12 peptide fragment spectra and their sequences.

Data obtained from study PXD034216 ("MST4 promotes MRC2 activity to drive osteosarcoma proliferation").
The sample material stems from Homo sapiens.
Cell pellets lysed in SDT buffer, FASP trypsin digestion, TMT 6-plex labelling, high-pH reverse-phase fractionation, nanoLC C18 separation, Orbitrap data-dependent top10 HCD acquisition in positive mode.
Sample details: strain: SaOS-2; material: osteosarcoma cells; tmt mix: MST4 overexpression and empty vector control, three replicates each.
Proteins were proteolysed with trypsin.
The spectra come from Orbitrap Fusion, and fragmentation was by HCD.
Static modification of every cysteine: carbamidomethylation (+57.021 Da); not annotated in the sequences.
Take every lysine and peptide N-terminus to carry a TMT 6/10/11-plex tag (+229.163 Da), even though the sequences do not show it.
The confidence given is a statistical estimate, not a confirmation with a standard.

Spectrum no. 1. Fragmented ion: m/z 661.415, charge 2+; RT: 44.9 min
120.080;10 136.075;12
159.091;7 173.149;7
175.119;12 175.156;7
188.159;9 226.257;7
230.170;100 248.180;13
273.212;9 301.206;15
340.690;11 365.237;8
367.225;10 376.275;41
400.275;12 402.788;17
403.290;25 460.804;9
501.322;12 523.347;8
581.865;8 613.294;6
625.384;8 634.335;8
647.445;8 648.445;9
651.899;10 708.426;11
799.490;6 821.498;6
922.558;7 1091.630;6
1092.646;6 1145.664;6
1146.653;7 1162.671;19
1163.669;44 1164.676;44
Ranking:
#1 AVTLGQFK: very strong, 99%
Calculated mass: 1320.8171 Da; Neutral mass: 1320.815 Da; Order not fixed by the main ion series: G5-Q6
Peaks accounted for: 120.080 imm. F, 230.170 tag ion, 273.212 a1, 301.206 b1, 376.275 y1, 400.275 b2, 501.322 b3, 523.347 y2, 708.426 y4, 799.490 b6, 821.498 y5, 922.558 y6

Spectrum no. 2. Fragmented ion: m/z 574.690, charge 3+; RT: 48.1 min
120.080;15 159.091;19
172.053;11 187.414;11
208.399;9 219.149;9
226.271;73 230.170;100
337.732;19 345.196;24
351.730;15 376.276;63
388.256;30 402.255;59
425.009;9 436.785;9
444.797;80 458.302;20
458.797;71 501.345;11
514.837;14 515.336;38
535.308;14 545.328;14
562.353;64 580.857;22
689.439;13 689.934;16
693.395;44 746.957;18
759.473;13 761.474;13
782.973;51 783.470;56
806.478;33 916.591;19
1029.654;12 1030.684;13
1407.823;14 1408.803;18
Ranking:
#1 DKTIIMWK: very strong, 99%
Calculated mass: 1721.0518 Da; Neutral mass: 1721.048 Da; Order not fixed by the main ion series: none
Peaks accounted for: 159.091 imm. W, 230.170 tag ion, 345.196 b1, 351.730 b2(2+), 376.276 y1, 402.255 b3(2+), 458.797 b4(2+), 515.336 b5(2+), 545.328 y2-NH3, 562.353 y2, 580.857 b6(2+), 689.439 y7(2+), 693.395 y3, 806.478 y4, 916.591 b4, 1029.654 b5

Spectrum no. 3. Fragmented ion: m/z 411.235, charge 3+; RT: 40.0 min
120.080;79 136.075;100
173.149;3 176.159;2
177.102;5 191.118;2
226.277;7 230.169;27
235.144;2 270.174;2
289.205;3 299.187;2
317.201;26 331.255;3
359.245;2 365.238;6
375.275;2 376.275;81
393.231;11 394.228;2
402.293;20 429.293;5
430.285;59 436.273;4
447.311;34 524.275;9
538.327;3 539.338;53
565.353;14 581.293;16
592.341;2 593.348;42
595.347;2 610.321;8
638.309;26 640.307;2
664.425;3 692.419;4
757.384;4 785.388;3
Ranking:
#1 YMGGFAK: very strong, 99%
Calculated mass: 1230.6837 Da; Neutral mass: 1230.683 Da; Order not fixed by the main ion series: none
Peaks accounted for: 120.080 imm. F, 136.075 imm. Y, 230.169 tag ion, 359.245 y1-NH3, 365.238 a1, 376.275 y1, 393.231 b1, 430.285 y2-NH3, 447.311 y2, 524.275 b2, 581.293 b3, 610.321 a4, 638.309 b4, 757.384 a5, 785.388 b5

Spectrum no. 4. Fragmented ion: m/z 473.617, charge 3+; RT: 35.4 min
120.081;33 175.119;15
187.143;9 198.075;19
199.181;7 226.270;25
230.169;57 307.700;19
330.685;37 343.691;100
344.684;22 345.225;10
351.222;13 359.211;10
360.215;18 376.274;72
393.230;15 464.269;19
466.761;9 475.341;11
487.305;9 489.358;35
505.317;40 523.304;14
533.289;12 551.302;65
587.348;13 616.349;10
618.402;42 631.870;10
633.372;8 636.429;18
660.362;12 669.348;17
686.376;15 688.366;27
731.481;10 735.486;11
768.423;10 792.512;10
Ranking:
#1 YASHLLEK: very strong, 99%
Calculated mass: 1417.8335 Da; Neutral mass: 1417.829 Da; Order not fixed by the main ion series: none
Peaks accounted for: 230.169 tag ion, 344.684 b4(2+), 376.274 y1, 393.230 b1, 464.269 b2, 487.305 y2-H2O, 505.317 y2, 523.304 a3, 533.289 b3-H2O, 551.302 b3, 618.402 y3, 660.362 a4, 688.366 b4, 731.481 y4

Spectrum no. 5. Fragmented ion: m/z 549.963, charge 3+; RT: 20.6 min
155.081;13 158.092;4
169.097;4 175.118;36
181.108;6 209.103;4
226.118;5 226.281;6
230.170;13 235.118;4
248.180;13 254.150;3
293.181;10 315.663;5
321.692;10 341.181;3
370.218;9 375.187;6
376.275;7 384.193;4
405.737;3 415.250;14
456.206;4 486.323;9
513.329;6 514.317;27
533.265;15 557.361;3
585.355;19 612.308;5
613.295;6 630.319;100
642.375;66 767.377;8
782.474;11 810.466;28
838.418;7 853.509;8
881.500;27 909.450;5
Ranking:
#1 GAGVAGPAAHPGVSDR: very strong, 99%
Calculated mass: 1646.8692 Da; Neutral mass: 1646.867 Da; Order not fixed by the main ion series: G1-G3, G12-D15
Peaks accounted for: 155.081 GP internal, 158.092 y1-NH3, 169.097 PA internal, 175.118 y1, 181.108 AH-CO internal, 209.103 AH internal, 226.118 AGP internal, 230.170 tag ion, 235.118 HP internal, 254.150 PGV internal, 315.663 y6(2+), 341.181 PGVS internal, 375.187 y7-H2O(2+), 384.193 y7(2+), 415.250 b3, 456.206 PGVSD internal, 486.323 a4, 514.317 b4, 533.265 y5, 557.361 a5, 585.355 b5, 612.308 y6-H2O, 613.295 y6-NH3, 630.319 y6, 642.375 b6, 767.377 y7, 782.474 a8, 810.466 b8, 838.418 y8, 853.509 a9, 881.500 b9, 909.450 y9

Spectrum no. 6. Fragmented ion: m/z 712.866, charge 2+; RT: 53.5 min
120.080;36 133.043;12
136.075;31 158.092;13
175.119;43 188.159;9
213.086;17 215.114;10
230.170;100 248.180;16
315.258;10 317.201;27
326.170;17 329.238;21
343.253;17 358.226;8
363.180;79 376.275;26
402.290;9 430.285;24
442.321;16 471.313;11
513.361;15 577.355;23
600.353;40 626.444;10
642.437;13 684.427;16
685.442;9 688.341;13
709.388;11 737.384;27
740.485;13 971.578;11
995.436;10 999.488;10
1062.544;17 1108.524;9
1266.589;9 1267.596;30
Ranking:
#1 SLFCPLDMGR: very strong, 99%
Calculated mass: 1423.7155 Da; Neutral mass: 1423.717 Da; Order not fixed by the main ion series: P5-D7, M8-G9
Peaks accounted for: 120.080 imm. F, 133.043 imm. C(cam), 158.092 y1-NH3, 175.119 y1, 215.114 y2-NH3, 230.170 tag ion, 317.201 b1, 326.170 PLD internal, 363.180 y3, 402.290 a2, 430.285 b2, 577.355 b3, 688.341 y6, 709.388 a4, 737.384 b4, 995.436 y8, 1062.544 b7, 1108.524 y9

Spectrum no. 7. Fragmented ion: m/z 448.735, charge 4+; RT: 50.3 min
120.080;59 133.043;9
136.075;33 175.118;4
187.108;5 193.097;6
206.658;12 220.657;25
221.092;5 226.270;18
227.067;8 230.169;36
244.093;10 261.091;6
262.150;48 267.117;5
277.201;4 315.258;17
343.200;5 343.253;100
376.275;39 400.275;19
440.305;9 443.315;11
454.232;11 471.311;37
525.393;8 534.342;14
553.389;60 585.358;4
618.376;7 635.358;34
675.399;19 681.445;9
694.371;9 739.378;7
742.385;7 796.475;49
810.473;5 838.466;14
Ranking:
#1 IGAFGYMECSAK: very strong, 99%
Calculated mass: 1790.9101 Da; Neutral mass: 1790.911 Da; Order not fixed by the main ion series: M7-E8, S10-A11
Peaks accounted for: 120.080 imm. F, 133.043 imm. C(cam), 136.075 imm. Y, 193.097 GY-CO internal, 221.092 GY internal, 230.169 tag ion, 261.091 ME internal, 315.258 a1, 343.253 b1, 376.275 y1, 400.275 b2, 443.315 a3, 471.311 b3, 534.342 y3, 618.376 b4, 675.399 b5, 694.371 y4, 810.473 a6, 838.466 b6

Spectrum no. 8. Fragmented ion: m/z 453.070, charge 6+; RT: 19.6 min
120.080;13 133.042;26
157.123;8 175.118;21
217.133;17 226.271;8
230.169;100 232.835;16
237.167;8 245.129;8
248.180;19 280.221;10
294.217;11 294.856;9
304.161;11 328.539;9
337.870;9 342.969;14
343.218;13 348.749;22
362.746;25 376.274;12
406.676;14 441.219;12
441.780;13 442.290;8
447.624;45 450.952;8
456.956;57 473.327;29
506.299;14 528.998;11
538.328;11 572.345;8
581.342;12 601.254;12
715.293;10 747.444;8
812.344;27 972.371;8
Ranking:
#1 KHTGEKPFECPNCHER: very strong, 99%
Calculated mass: 2712.3833 Da; Neutral mass: 2712.376 Da; Order not fixed by the main ion series: T3-G4, P7-F8
Peaks accounted for: 120.080 imm. F, 133.042 imm. C(cam), 175.118 y1, 217.133 PF-CO internal, 230.169 tag ion, 245.129 PF internal, 294.217 b1(2+), 294.856 b4(3+), 304.161 y2, 337.870 b5(3+), 362.746 b2(2+), 406.676 y6(2+), 441.219 y3, 441.780 b4(2+), 456.956 b6(3+), 506.299 b5(2+), 538.328 b8(3+), 581.342 b9(3+), 601.254 y4, 715.293 y5, 812.344 y6, 972.371 y7

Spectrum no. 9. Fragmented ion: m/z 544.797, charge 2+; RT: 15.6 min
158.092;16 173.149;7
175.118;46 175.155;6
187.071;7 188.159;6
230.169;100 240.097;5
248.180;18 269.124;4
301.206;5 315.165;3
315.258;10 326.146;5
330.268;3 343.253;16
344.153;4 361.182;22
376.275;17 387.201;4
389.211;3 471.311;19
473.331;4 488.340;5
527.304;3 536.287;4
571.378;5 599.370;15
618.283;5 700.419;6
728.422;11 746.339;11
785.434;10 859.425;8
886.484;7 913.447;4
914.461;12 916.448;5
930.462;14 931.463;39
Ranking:
#1 LQQEGER: very strong, 99%
Calculated mass: 1087.5825 Da; Neutral mass: 1087.579 Da; Order not fixed by the main ion series: none
Peaks accounted for: 158.092 y1-NH3, 175.118 y1, 187.071 EG internal, 230.169 tag ion, 315.258 a1, 343.253 b1, 344.153 y3-NH3, 361.182 y3, 471.311 b2, 536.287 prec-NH3(2+), 571.378 a3, 599.370 b3, 618.283 y5, 746.339 y6, 785.434 b5

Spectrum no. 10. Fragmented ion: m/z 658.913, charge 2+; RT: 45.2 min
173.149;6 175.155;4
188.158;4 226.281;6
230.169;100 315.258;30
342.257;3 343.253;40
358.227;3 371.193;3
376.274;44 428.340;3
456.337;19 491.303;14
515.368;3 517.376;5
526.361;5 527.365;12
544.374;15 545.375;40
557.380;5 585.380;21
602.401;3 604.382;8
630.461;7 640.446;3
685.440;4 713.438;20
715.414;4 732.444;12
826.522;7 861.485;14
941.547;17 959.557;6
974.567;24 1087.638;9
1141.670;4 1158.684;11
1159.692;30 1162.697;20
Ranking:
#1 ILEQIDK: very strong, 99%
Calculated mass: 1315.8117 Da; Neutral mass: 1315.811 Da; Order not fixed by the main ion series: none
Peaks accounted for: 230.169 tag ion, 315.258 a1, 343.253 b1, 371.193 LEQ internal, 376.274 y1, 428.340 a2, 456.337 b2, 491.303 y2, 557.380 a3, 585.380 b3, 604.382 y3, 685.440 a4, 713.438 b4, 715.414 y4-NH3, 732.444 y4, 826.522 b5, 861.485 y5, 941.547 b6, 974.567 y6

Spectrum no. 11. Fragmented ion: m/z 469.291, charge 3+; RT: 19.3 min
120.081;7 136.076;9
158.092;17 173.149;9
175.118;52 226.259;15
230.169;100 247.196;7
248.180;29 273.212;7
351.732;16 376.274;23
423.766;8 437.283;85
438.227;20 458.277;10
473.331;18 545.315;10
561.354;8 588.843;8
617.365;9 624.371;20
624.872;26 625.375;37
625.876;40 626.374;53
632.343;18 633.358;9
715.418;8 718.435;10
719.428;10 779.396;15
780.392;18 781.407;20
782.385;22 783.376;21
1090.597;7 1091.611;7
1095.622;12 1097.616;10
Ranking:
#1 KDSGSPK: strong, 90%
Calculated mass: 1404.8545 Da; Neutral mass: 1404.851 Da; Order not fixed by the main ion series: K1-D2, S3-G4
Peaks accounted for: 230.169 tag ion, 351.732 b2(2+), 376.274 y1, 423.766 b4(2+), 458.277 b5-H2O(2+), 473.331 y2

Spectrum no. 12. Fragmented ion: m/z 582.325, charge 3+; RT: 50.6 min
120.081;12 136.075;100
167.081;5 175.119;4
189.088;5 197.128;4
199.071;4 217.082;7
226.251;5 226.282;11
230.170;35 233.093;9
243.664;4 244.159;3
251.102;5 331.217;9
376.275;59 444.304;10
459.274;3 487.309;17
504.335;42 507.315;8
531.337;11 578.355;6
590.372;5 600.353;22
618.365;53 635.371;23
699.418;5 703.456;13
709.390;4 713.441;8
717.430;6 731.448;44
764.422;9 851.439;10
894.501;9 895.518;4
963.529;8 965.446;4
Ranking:
#1 TLSSLYSEMQK: very strong, 99%
Calculated mass: 1743.9483 Da; Neutral mass: 1743.953 Da; Order not fixed by the main ion series: none
Peaks accounted for: 136.075 imm. Y, 189.088 SE-CO internal, 199.071 SE-H2O internal, 217.082 SE internal, 230.170 tag ion, 233.093 YS-H2O internal, 244.159 y2-NH3(2+), 251.102 YS internal, 331.217 b1, 376.275 y1, 444.304 b2, 487.309 y2-NH3, 504.335 y2, 531.337 b3, 590.372 a4, 600.353 b4-H2O, 618.365 b4, 635.371 y3, 703.456 a5, 713.441 b5-H2O, 731.448 b5, 764.422 y4, 851.439 y5, 894.501 b6, 963.529 b7-H2O